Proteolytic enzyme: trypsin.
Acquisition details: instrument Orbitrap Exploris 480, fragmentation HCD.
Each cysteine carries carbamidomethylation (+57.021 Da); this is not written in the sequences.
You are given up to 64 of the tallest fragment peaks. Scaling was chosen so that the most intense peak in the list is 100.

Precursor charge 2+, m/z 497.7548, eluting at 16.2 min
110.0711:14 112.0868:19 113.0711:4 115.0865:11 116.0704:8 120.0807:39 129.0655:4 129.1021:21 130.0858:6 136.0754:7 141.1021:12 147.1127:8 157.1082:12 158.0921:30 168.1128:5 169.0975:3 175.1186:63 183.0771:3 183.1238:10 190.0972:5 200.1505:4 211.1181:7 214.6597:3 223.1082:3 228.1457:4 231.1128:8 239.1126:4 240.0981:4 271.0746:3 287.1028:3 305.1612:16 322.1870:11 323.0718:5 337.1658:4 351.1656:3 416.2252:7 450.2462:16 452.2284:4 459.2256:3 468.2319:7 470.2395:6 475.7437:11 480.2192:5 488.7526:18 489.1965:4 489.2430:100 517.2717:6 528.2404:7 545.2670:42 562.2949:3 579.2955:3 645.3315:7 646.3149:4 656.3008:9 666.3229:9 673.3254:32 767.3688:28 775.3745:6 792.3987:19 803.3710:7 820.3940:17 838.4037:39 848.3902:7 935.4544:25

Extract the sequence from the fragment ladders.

The precursor sits at m/z 497.7548 with charge 2+, so the neutral mass is 993.495 Da.

y series read C-terminus first; origin at water plus a proton (19.018):
y1 175.1186: +156.1008 = R
y2 322.1870: +147.0684 = F
y3 450.2462: +128.0592 = Q
y5 666.3229: +216.0767 = maybe D + T, or E + S; order not shown
y6 767.3688: +101.0459 = T
y7 838.4037: +71.0349 = A
The last y ion falls 156.10 short of MH+, which corresponds to R

With a proton (1.007) as the starting point, the b ladder from the N-terminus reads:
b2 228.1457: +227.1384 = maybe A + R, or L/I + N, or Q + V; order not shown
b4 416.2252: +188.0795 = maybe G + M, or S + T; order not shown
b5 545.2670: +129.0418 = E
b6 673.3254: +128.0584 = Q
b7 820.3940: +147.0686 = F
How far from the last b ion to MH+ minus water? 156.10 = R

b 416.2252 plus y 666.3229 differs from the neutral mass plus two protons by 87.04 = S

Answer: the peptide is RATSEQFR, with calculated mass 993.499 Da.

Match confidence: 99%
Fragment annotation: immonium R-NH3 at 112.0868, immonium F at 120.0807, y1-H2O at 157.1082, y1-NH3 at 158.0921, y1 at 175.1186, a2 at 200.1505, b2-NH3 at 211.1181, b2 at 228.1457, y2-NH3 at 305.1612, y2 at 322.1870, b6++ at 337.1658, b4 at 416.2252, y3 at 450.2462, precursor-H2O++ at 488.7526, precursor-NH3++ at 489.2430, a5 at 517.2717, b5-NH3 at 528.2404, b5 at 545.2670, a6 at 645.3315, b6-NH3 at 656.3008, y5 at 666.3229, b6 at 673.3254, y6 at 767.3688, a7 at 792.3987, b7-NH3 at 803.3710, b7 at 820.3940, y7 at 838.4037